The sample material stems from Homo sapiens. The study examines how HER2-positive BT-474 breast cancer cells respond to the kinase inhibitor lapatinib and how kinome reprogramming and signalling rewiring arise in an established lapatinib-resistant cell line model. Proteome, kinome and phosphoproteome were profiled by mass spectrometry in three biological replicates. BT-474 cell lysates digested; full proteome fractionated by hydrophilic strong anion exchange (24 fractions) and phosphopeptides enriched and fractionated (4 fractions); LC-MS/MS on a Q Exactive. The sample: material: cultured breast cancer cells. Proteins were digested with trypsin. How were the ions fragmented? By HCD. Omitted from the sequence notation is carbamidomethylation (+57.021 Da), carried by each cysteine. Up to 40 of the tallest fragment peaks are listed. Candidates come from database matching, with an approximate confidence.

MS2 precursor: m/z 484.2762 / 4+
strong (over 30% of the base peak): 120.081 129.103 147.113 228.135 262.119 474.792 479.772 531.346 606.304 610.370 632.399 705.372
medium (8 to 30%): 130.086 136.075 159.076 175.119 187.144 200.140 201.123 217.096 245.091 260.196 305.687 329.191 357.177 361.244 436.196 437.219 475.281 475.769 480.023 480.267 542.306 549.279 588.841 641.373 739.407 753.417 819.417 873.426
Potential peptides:
1) GTKKDLDDISTKTGITLK (99%)
PTMs: none
Monoisotopic mass: 1933.0732 Da
Precursor mass error: +1.3 ppm
Measured neutral mass: 1933.076 Da
Marked peaks: 129.103 -> y1-H2O+ | 130.086 -> y1-NH3+ | 147.113 -> y1+ | 159.076 -> b2+ | 260.196 -> y2+ | 361.244 -> y3+ | 437.219 -> b8++ | 474.792 -> y9++ | 479.772 -> precursor-H2O++++ | 480.023 -> precursor-NH3++++ | 531.346 -> y5+ | 588.841 -> y11++ | 632.399 -> y6+ | 873.426 -> b8+
Likely co-fragmented peptide: FNVGLNM(ox)R (2+), giving 175.119 -> y1+ | 262.119 -> b2+ | 436.196 -> y3+ | 549.279 -> y4+ | 606.304 -> y5+ | 705.372 -> y6+ | 819.417 -> y7+